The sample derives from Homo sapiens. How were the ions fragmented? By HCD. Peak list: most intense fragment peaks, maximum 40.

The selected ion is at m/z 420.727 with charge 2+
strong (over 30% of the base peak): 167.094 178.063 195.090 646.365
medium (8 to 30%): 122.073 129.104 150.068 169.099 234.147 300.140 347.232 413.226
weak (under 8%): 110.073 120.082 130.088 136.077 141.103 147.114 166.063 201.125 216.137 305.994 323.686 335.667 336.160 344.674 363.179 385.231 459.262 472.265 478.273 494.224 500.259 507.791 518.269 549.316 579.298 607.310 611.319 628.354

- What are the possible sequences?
  GHPAMLSK (0.99)

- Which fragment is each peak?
  b(2) 195.09 | y(6) 646.37 | a(2) 167.09 | internal PAM 300.14 | internal PA 169.10 | internal PAML 413.23 | y(2) 234.15 | y(1)-H2O 129.10 | y(3) 347.23 | y(1) 147.11 | y(4) 478.27 | imm(H) 110.07 | internal PAMLS 500.26 | y(6)-H2O 628.35 | y(1)-NH3 130.09 | y(5) 549.32 | b(4) 363.18 | b(5) 494.22 | y(6)²⁺ 323.69 | y(2)-H2O 216.14 | b(6) 607.31 | internal LS 201.13 | internal PA-CO 141.10

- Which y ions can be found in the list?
  y1, y2, y3, y4, y5 and y6.

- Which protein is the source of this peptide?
  Ubiquitin carboxyl-terminal hydrolase 9X (USP9X, Q93008), residues 1705 to 1712.